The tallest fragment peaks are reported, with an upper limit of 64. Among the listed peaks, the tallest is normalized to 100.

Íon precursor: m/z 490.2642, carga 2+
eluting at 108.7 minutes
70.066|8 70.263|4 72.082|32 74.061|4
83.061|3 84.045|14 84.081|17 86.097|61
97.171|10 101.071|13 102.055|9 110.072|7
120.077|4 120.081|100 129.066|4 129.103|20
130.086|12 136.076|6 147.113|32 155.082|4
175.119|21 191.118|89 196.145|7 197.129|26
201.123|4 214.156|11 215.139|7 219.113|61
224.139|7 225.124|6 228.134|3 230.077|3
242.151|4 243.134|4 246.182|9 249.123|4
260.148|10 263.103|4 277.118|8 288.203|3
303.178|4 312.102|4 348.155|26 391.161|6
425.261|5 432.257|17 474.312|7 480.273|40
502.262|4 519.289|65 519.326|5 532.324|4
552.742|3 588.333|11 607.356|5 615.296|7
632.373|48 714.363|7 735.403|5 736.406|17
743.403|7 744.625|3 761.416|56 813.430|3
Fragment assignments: y1 = 175.12, y2 = 288.20, y4 = 432.26, y5 = 519.29, y5++ = 260.15, y6 = 632.37, y7 = 761.42, b2 = 219.11, b3 = 348.16, y5-NH3 = 502.26, y7-H2O = 743.40, a2 = 191.12, internal IS = 201.12, internal EI-CO = 215.14, internal EI-H2O = 225.12, internal EI = 243.13, internal FE-CO = 249.12, internal FE = 277.12, imm. E-H2O = 84.05, imm. L/I = 86.10, imm. E = 102.06, imm. F = 120.08
Assignment: AFEISGSLR (99%)
Calculated mass: 978.5134 Da
Share of listed intensity explained: 61%
Bond coverage: 6 of 8
Protein: Midasin (Dmel\CG13185, A8DYB0)
Location: 2933-2941
Taxon: Drosophila melanogaster
Observed mass: 978.514 Da

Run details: Derived from Drosophila melanogaster. Digestion was done with trypsin. Acquisition: HCD on Q Exactive Plus.